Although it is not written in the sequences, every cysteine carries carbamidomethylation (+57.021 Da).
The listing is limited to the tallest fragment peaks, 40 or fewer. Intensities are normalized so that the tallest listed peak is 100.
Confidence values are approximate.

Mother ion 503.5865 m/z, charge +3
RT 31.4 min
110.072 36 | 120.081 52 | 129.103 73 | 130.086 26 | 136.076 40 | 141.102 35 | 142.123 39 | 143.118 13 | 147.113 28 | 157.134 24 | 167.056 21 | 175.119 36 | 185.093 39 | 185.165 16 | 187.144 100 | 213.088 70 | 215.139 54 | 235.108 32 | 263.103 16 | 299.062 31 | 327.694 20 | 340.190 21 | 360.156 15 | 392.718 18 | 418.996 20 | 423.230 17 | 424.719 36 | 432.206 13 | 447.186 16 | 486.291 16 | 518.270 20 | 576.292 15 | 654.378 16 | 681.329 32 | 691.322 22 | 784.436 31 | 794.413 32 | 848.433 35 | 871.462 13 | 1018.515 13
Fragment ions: 175.119 (y1 +R); 848.433 (y7); 424.719 (y7^2); 432.206 (y11^3); 215.139 (b2 +IT); 784.436 (y7-CH4SO); 392.718 (y7-CH4SO^2); 871.462 (y8-CH4SO); 187.144 (a2); 360.156 (internal-PDF); 447.186 (internal-PDFS); 120.081 (immonium F)
Best candidate: ITPDFSPETM[Oxidation]KAR
Certainty: 0.90
Elemental formula: C65H105N17O22S
Precursor mass error: +2.4 ppm
Intensity explained: 35%
Bond coverage: 3 of 12
Order taken from the database: I1-T2, P3-S6, P7-A12

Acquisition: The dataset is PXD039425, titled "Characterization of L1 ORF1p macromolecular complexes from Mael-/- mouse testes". Material from Mus musculus was analysed. Sample conditions: strain: C57BL/6; material: testis extract; genotype: Mael knockout; time: 3 months of age; treatment: anti-ORF1p immunoprecipitation; extract: 300 mM KCl wash; rnase treatment: none. Cleaved with trypsin. Acquisition details: instrument Q Exactive, fragmentation HCD.